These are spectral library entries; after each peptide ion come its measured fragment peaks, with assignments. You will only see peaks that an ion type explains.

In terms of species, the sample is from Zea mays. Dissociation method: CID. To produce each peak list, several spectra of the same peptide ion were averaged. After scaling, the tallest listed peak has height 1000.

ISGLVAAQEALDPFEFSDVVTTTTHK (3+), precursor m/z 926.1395
mz=258.1389 | relInt=204 | ion=b3; mz=343.2274 | relInt=445 | ion=a4; mz=357.2068 | relInt=507 | ion=SGLV internal; mz=371.2223 | relInt=486 | ion=b4; mz=374.1649 | relInt=249 | ion=PFE internal; mz=442.2950 | relInt=329 | ion=a5;
mz=470.2897 | relInt=733 | ion=b5; mz=489.1910 | relInt=136 | ion=DPFE internal; mz=513.3299 | relInt=201 | ion=a6; mz=541.3258 | relInt=613 | ion=b6; mz=584.3682 | relInt=147 | ion=a7; mz=587.3057 | relInt=273 | ion=y5;
mz=612.3623 | relInt=573 | ion=b7; mz=618.3075 | relInt=213 | ion=y11++; mz=682.8316 | relInt=132 | ion=y12++; mz=688.3523 | relInt=702 | ion=y6; mz=787.4195 | relInt=719 | ion=y7; mz=804.8880 | relInt=759 | ion=y14++;
mz=862.4004 | relInt=448 | ion=y15++; mz=869.4596 | relInt=501 | ion=b9; mz=886.4871 | relInt=278 | ion=y8; mz=888.4336 | relInt=159 | ion=y25+++; mz=918.9432 | relInt=301 | ion=y16++; mz=920.4528 | relInt=284 | ion=parent-NH3+++;
mz=940.4973 | relInt=390 | ion=b10; mz=954.4594 | relInt=415 | ion=y17++; mz=1001.5122 | relInt=313 | ion=y9; mz=1018.9813 | relInt=462 | ion=y18++; mz=1053.5818 | relInt=295 | ion=b11; mz=1074.5023 | relInt=215 | ion=y19-NH3++;
mz=1083.0090 | relInt=539 | ion=y19++; mz=1088.5444 | relInt=456 | ion=y10; mz=1118.5286 | relInt=754 | ion=y20++; mz=1154.0463 | relInt=1000 | ion=y21++; mz=1168.6063 | relInt=426 | ion=b12; mz=1203.5806 | relInt=463 | ion=y22++;
mz=1235.6115 | relInt=276 | ion=y11; mz=1288.6315 | relInt=113 | ion=y24++
Match confidence: almost certain, 99%

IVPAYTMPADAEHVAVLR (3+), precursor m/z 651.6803
mz=332.1547 | relInt=104 | ion=PAY internal; mz=333.1622 | relInt=46 | ion=PAY internal M+1; mz=336.1504 | relInt=74 | ion=AYT internal; mz=433.2036 | relInt=253 | ion=PAYT internal; mz=458.3011 | relInt=200 | ion=y4; mz=540.7882 | relInt=105 | ion=y10++;
mz=557.3704 | relInt=72 | ion=y5; mz=580.9534 | relInt=1000 | ion=y16+++; mz=589.3127 | relInt=928 | ion=y11++; mz=654.8300 | relInt=373 | ion=y12++; mz=694.4242 | relInt=229 | ion=y6; mz=705.3570 | relInt=147 | ion=y13++;
mz=705.8584 | relInt=151 | ion=y13++ M+1; mz=786.8817 | relInt=388 | ion=y14++; mz=822.4016 | relInt=161 | ion=y15++; mz=823.4710 | relInt=72 | ion=y7; mz=870.9314 | relInt=331 | ion=y16++; mz=894.4971 | relInt=88 | ion=y8;
mz=1009.5327 | relInt=85 | ion=y9; mz=1080.5640 | relInt=102 | ion=y10; mz=1177.6180 | relInt=338 | ion=y11; mz=1308.6486 | relInt=72 | ion=y12
Match confidence: almost certain, 99%

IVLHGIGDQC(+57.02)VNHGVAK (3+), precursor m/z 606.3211
mz=374.2320 | relInt=119 | ion=y4; mz=498.2365 | relInt=192 | ion=y9-NH3++; mz=511.2875 | relInt=141 | ion=y5; mz=520.3193 | relInt=75 | ion=b5; mz=535.5970 | relInt=165 | ion=y15+++; mz=584.2549 | relInt=103 | ion=y11-NH3++;
mz=592.7678 | relInt=122 | ion=y11++; mz=600.3007 | relInt=1000 | ion=parent-H2O+++; mz=625.3318 | relInt=263 | ion=y6; mz=633.3988 | relInt=135 | ion=b6; mz=677.8185 | relInt=357 | ion=y13++; mz=724.4019 | relInt=261 | ion=y7;
mz=746.3442 | relInt=340 | ion=y14++; mz=800.3974 | relInt=83 | ion=b15++; mz=802.8921 | relInt=300 | ion=y15++; mz=805.4468 | relInt=188 | ion=b8; mz=884.4259 | relInt=176 | ion=y8; mz=933.5000 | relInt=142 | ion=b9
Match confidence: almost certain, 99%

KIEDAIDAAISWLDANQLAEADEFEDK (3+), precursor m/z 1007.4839
mz=391.1756 | relInt=271 | ion=y3; mz=538.2422 | relInt=387 | ion=y4; mz=647.7847 | relInt=167 | ion=y11++; mz=648.3248 | relInt=309 | ion=b12-H2O++; mz=657.3296 | relInt=196 | ion=b12++; mz=667.2830 | relInt=275 | ion=y5;
mz=670.3656 | relInt=286 | ion=b6; mz=704.8031 | relInt=148 | ion=y12++; mz=705.3059 | relInt=168 | ion=y12++ M+1; mz=713.8701 | relInt=360 | ion=b13++; mz=771.3839 | relInt=211 | ion=b14++; mz=771.8868 | relInt=229 | ion=b14++ M+1;
mz=782.3094 | relInt=603 | ion=y6; mz=785.3916 | relInt=168 | ion=b7; mz=797.8372 | relInt=123 | ion=y14++; mz=806.9011 | relInt=263 | ion=b15++; mz=853.3441 | relInt=732 | ion=y7; mz=856.4290 | relInt=239 | ion=b8;
mz=863.9222 | relInt=185 | ion=b16++; mz=919.4456 | relInt=121 | ion=b17-NH3++; mz=927.4638 | relInt=360 | ion=b9; mz=927.9516 | relInt=626 | ion=b17++; mz=982.3878 | relInt=806 | ion=y8; mz=984.4927 | relInt=533 | ion=b18++;
mz=990.9307 | relInt=168 | ion=y17++; mz=991.4317 | relInt=227 | ion=y17++ M+1; mz=1001.4677 | relInt=191 | ion=parent-H2O+++; mz=1001.7993 | relInt=580 | ion=parent-NH3+++; mz=1020.0101 | relInt=326 | ion=b19++; mz=1040.5469 | relInt=448 | ion=b10;
mz=1053.4226 | relInt=1000 | ion=y9; mz=1084.5304 | relInt=241 | ion=b20++; mz=1120.0496 | relInt=185 | ion=b21++; mz=1127.5814 | relInt=192 | ion=b11; mz=1166.5074 | relInt=419 | ion=y10; mz=1242.0857 | relInt=123 | ion=b23++;
mz=1294.5640 | relInt=138 | ion=y11; mz=1408.6050 | relInt=145 | ion=y12
Match confidence: almost certain, 99%

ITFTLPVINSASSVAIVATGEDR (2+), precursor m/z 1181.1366
mz=290.1413 | relInt=126 | ion=y2; mz=445.2371 | relInt=561 | ion=b4-H2O; mz=463.2516 | relInt=726 | ion=b4; mz=476.2015 | relInt=223 | ion=y4; mz=548.3353 | relInt=481 | ion=a5; mz=558.3205 | relInt=928 | ion=b5-H2O;
mz=576.3309 | relInt=873 | ion=b5; mz=577.2522 | relInt=389 | ion=y5; mz=648.2827 | relInt=1000 | ion=y6; mz=747.3534 | relInt=861 | ion=y7; mz=860.4384 | relInt=235 | ion=y8; mz=893.4554 | relInt=410 | ion=y18++;
mz=931.4746 | relInt=576 | ion=y9; mz=949.9995 | relInt=248 | ion=y19++; mz=1074.0656 | relInt=300 | ion=y21++; mz=1086.6115 | relInt=148 | ion=b10; mz=1087.6071 | relInt=178 | ion=b10 M+1; mz=1117.5886 | relInt=198 | ion=y11;
mz=1118.5743 | relInt=120 | ion=y11 M+1; mz=1172.1207 | relInt=144 | ion=parent-H2O++; mz=1172.6157 | relInt=251 | ion=parent-NH3++; mz=1204.5958 | relInt=124 | ion=y12; mz=1476.7195 | relInt=79 | ion=y15
Match confidence: almost certain, 99%